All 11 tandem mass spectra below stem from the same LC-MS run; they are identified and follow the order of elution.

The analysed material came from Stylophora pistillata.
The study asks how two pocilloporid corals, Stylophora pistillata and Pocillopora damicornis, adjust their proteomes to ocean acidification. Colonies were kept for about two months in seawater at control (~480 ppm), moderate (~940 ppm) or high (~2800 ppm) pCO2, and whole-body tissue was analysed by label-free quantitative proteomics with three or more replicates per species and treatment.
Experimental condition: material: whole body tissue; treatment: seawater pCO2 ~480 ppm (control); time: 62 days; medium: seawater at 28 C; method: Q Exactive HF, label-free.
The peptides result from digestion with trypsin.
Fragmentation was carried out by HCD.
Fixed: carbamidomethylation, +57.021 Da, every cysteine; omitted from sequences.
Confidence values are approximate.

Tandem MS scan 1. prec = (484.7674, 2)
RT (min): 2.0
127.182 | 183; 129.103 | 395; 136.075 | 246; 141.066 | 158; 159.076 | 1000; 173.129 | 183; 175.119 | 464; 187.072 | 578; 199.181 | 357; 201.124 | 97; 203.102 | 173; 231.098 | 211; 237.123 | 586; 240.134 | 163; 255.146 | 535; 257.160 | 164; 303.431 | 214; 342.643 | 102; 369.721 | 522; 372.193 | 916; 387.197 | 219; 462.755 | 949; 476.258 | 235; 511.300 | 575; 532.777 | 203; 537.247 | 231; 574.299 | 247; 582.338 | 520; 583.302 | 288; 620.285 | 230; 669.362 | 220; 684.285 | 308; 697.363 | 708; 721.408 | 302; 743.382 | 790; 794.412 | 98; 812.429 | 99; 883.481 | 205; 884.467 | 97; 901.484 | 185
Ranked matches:
1. TERAPAAPR [near certain, 98%]
Modifications: none; Protein match: Protein enabled-like (ENAH, A0A2B4SEN9); Position in protein: 328-336; Measured neutral mass: 967.520 Da; Order taken from the database: T1-E2, P5-A7
Assignments: y1 (175.119), a2 (203.102), b2 (231.098), int APA (240.134), y2-NH3 (255.146), y7 2+ (369.721), b3 (387.197), prec-NH3 2+ (476.258), y5 (511.300), y6 (582.338), b7 (697.363), y7-NH3 (721.408), b8 (794.412)

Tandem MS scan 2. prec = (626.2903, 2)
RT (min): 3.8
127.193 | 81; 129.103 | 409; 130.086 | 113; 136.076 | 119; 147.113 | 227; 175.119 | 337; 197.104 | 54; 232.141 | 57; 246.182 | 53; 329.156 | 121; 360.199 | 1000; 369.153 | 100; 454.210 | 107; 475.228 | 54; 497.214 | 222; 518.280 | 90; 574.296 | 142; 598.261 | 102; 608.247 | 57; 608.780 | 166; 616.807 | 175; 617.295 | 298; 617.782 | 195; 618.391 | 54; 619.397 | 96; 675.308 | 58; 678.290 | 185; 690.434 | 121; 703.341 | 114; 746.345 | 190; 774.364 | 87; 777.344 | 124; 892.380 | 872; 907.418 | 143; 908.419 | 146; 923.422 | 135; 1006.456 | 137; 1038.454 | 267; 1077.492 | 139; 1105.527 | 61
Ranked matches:
1. GRDGYEVDGQR [near certain, 99%]
Modifications: none; Protein match: Serine/arginine-rich splicing factor 1 (SRSF1, A0A2B4SJ79); Position in protein: 70-80; Measured neutral mass: 1250.566 Da; Order taken from the database: G1-R2, G4-Y5, G9-Q10
Assignments: immonium Y (136.076), y1 (175.119), b2-NH3 (197.104), b3 (329.156), y3 (360.199), b4-NH3 (369.153), y4 (475.228), y5 (574.296), prec-H2O 2+ (617.295), prec-NH3 2+ (617.782), b6 (678.290), y6 (703.341), b7 (777.344), b8 (892.380), y8 (923.422), y9 (1038.454)

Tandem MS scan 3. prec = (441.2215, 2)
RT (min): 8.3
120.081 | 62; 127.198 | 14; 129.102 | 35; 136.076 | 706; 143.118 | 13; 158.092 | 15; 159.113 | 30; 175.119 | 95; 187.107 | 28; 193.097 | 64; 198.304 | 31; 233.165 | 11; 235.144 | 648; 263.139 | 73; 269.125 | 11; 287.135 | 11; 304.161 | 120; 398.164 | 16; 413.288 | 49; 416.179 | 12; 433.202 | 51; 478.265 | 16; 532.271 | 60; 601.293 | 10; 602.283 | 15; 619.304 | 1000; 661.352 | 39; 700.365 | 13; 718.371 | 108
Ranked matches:
1. YVSVEER [near certain, 99%]
Modifications: none; Protein match: Cystathionine gamma-lyase (cysA, A0A2B4RVQ5); Position in protein: 53-59; Measured neutral mass: 880.428 Da; Order taken from the database: none
Assignments: immonium Y (136.076), y1-NH3 (158.092), int VS-CO (159.113), y1 (175.119), int VS (187.107), a2 (235.144), b2 (263.139), y2-NH3 (287.135), y2 (304.161), y3-NH3 (416.179), y3 (433.202), y4 (532.271), y5-H2O (601.293), y5-NH3 (602.283), y5 (619.304), y6-H2O (700.365), y6 (718.371)

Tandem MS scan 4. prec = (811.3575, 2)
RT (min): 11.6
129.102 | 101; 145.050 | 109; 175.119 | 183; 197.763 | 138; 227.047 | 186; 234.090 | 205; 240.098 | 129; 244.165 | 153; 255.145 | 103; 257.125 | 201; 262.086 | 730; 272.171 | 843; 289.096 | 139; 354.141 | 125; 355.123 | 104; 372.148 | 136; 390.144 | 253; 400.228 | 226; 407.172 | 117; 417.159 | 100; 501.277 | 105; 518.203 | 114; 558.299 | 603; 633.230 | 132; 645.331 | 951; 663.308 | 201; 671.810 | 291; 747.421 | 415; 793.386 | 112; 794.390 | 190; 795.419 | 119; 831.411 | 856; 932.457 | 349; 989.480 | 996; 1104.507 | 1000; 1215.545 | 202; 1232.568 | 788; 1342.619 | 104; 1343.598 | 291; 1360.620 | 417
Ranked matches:
1. TCQQDGTWSGTQPR [near certain, 99%]
Modifications: only the fixed ones; Protein match: Sushi, von Willebrand factor type A, EGF and pentraxin domain-containing protein 1 (SVEP1, A0A2B4SMY1); Position in protein: 1556-1569; Measured neutral mass: 1620.700 Da; Order taken from the database: T1-C2
Assignments: y1 (175.119), a2 (234.090), y2-NH3 (255.145), int QQ (257.125), b2 (262.086), y2 (272.171), int CQ (289.096), int QQD (372.148), b3 (390.144), y3 (400.228), y4 (501.277), b4 (518.203), y5 (558.299), b5 (633.230), y6 (645.331), y12-H2O 2+ (671.810), y7 (831.411), y8 (932.457), y9 (989.480), y10 (1104.507), y11-NH3 (1215.545), y11 (1232.568), y12-H2O (1342.619), y12-NH3 (1343.598), y12 (1360.620)

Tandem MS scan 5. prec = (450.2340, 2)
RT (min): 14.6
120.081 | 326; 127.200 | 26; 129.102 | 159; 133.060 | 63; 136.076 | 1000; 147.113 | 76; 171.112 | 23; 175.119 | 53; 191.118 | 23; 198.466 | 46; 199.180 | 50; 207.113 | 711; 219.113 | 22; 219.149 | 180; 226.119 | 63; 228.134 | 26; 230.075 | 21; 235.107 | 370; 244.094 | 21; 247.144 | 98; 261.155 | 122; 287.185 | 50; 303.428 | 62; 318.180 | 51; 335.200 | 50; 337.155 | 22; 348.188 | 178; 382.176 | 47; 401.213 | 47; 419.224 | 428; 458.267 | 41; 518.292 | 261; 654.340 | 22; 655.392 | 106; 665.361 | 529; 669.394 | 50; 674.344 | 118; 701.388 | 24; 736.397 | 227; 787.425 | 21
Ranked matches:
1. YAFVASNK [near certain, 99%]
Modifications: none; Protein match: Fascin (FSCN1, A0A2B4RKU0); Position in protein: 179-186; Measured neutral mass: 898.453 Da; Order taken from the database: none
Assignments: immonium F (120.081), y1-H2O (129.102), immonium Y (136.076), y1 (147.113), int VA (171.112), int AF-CO (191.118), a2 (207.113), int AF (219.113), int FV-CO (219.149), b2 (235.107), int FV (247.144), y2 (261.155), int AFV (318.180), y3 (348.188), b3 (382.176), y4-H2O (401.213), y4 (419.224), y5 (518.292), y6 (665.361), y7 (736.397)

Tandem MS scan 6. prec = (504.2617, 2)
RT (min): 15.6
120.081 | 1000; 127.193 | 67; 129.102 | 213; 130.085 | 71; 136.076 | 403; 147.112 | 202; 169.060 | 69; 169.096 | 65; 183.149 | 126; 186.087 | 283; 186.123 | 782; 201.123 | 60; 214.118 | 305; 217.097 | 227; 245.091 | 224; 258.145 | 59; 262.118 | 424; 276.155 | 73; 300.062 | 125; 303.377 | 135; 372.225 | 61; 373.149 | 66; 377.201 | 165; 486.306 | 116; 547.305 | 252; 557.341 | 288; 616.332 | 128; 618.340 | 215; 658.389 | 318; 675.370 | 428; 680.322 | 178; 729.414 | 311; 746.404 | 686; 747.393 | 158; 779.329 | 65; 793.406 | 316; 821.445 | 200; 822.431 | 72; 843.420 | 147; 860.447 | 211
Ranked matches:
1. FNAGAGLTEK [near certain, 99%]
Modifications: none; Protein match: Obg-like ATPase 1 (OLA1, A0A2B4SHU7); Position in protein: 973-982; Measured neutral mass: 1006.509 Da; Order taken from the database: G6-L7
Assignments: immonium F (120.081), y1-H2O (129.102), y1-NH3 (130.085), y1 (147.112), int NA (186.087), b2-NH3 (245.091), y2-H2O (258.145), b2 (262.118), y2 (276.155), b4-NH3 (373.149), y3 (377.201), y5 (547.305), y6 (618.340), y7 (675.370), y8 (746.404), y9-NH3 (843.420), y9 (860.447)

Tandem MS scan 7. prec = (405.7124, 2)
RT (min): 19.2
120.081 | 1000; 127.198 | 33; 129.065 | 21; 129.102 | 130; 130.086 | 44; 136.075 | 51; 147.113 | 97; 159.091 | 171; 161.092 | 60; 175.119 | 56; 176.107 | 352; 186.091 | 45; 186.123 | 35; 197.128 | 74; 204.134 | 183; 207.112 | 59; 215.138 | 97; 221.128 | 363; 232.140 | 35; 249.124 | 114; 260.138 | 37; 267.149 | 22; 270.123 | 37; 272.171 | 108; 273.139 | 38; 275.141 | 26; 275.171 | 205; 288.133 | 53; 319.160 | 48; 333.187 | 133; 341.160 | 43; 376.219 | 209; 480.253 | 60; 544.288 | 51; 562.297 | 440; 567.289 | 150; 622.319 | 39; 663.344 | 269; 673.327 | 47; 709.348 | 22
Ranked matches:
1. FTWTAGK [near certain, 99%]
Modifications: none; Protein match: Calreticulin (Calr, A0A2B4R4E2); Position in protein: 50-56; Measured neutral mass: 809.410 Da; Order taken from the database: none
Assignments: immonium F (120.081), int AG (129.065), y1-H2O (129.102), y1-NH3 (130.086), y1 (147.113), immonium W (159.091), y2-H2O (186.123), y2 (204.134), a2 (221.128), b2 (249.124), int TW-CO (260.138), int TW-H2O (270.123), y5-NH3 2+ (273.139), y3 (275.171), int TW (288.133), y4 (376.219), y5-H2O (544.288), y5 (562.297), y6 (663.344)

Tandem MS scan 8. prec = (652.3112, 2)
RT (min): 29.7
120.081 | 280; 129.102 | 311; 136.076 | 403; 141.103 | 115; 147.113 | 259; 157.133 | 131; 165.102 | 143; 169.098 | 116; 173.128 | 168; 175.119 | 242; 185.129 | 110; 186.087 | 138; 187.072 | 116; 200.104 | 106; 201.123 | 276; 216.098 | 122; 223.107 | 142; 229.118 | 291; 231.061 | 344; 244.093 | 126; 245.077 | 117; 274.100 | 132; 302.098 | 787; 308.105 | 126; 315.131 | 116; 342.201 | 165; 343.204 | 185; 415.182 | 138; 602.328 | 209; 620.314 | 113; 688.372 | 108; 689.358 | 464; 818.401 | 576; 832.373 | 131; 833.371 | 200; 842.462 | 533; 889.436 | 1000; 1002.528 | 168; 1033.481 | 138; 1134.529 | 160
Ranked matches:
1. DDALAESGELQR [near certain, 99%]
Modifications: none; Protein match: Spectrin beta chain, non-erythrocytic 1 (SPTBN1, A0A2B4S1Q1); Position in protein: 632-643; Measured neutral mass: 1302.608 Da; Order taken from the database: G8-Q11
Assignments: int AL-CO (157.133), y1 (175.119), int AL (185.129), int DA (187.072), b2 (231.061), a3 (274.100), b3 (302.098), b4 (415.182), y5 (602.328), y6 (689.358), y7 (818.401), y8 (889.436), y9 (1002.528)

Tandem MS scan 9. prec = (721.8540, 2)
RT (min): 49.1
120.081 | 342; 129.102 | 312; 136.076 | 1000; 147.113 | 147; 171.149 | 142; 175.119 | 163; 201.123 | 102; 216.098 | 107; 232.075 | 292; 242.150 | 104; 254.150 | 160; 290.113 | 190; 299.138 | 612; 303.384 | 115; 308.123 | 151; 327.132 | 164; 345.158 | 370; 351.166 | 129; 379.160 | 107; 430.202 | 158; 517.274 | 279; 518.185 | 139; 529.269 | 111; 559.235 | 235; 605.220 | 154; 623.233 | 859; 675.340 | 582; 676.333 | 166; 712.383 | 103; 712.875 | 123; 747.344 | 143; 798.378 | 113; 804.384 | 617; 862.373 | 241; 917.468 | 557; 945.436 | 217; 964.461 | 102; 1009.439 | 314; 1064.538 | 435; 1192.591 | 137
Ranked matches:
1. YSGAFLEGTPTGSR [very likely, 90%]
Modifications: none; Protein match: Ankyrin-3 (Ank3, A0A2B4SBY2); Position in protein: 857-870; Measured neutral mass: 1441.693 Da; Order taken from the database: Y1-S2, G8-T9, P10-S13
Assignments: immonium F (120.081), immonium Y (136.076), y1 (175.119), int SGA (216.098), b3-H2O (290.113), b3 (308.123), a4 (351.166), b4 (379.160), y5 (517.274), y7 (675.340), y8 (804.384), y9 (917.468), y10 (1064.538), y12 (1192.591)

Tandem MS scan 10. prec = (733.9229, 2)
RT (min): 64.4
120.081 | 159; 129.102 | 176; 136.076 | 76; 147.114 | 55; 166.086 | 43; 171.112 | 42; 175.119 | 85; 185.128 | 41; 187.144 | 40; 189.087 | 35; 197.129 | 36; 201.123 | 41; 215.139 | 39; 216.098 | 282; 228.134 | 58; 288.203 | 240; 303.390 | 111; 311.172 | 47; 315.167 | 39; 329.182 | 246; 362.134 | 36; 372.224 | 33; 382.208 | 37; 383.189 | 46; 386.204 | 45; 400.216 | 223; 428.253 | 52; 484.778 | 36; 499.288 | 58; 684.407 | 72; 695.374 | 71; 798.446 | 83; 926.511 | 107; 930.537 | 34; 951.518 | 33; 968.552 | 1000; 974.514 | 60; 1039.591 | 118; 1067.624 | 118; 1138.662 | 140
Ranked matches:
1. TNIAVPAQGIVDIR [very likely, 90%]
Modifications: none; Protein match: Transcriptional activator protein Pur-alpha (Pura, A0A2B4SS65); Position in protein: 159-172; Measured neutral mass: 1465.831 Da; Order taken from the database: T1-N2, P6-D12
Assignments: int AV (171.112), y1 (175.119), int IA (185.128), int VP (197.129), b2 (216.098), int NI (228.134), y2 (288.203), b3-H2O (311.172), b3 (329.182), a4 (372.224), b4-H2O (382.208), b4-NH3 (383.189), y3-NH3 (386.204), b4 (400.216), y9 2+ (484.778), b5 (499.288), y9-NH3 (951.518), y9 (968.552), y10 (1067.624), y11 (1138.662)

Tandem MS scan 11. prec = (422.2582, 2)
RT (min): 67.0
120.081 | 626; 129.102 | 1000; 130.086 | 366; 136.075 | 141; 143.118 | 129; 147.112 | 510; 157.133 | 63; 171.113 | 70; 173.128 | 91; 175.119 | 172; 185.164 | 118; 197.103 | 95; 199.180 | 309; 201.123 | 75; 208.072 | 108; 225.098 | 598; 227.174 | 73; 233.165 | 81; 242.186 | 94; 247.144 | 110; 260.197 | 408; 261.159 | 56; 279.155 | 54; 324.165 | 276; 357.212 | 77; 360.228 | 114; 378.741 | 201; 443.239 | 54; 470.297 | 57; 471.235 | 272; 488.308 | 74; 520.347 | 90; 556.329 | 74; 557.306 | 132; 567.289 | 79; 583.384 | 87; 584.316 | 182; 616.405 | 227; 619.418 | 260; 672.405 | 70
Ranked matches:
1. SHVFILK [near certain, 99%]
Modifications: none; Protein match: Protein DD3-3 (DD3-3, A0A2B4SL41); Position in protein: 457-463; Measured neutral mass: 842.502 Da; Order taken from the database: none
Assignments: immonium F (120.081), y1-H2O (129.102), y1-NH3 (130.086), y1 (147.112), a2 (197.103), int IL-CO (199.180), b2 (225.098), int IL (227.174), int FI-CO (233.165), y2-H2O (242.186), int VF (247.144), y2 (260.197), int FI (261.159), b3 (324.165), int VFI (360.228), y6 2+ (378.741), a4 (443.239), b4 (471.235), y4 (520.347), b5 (584.316), y5 (619.418)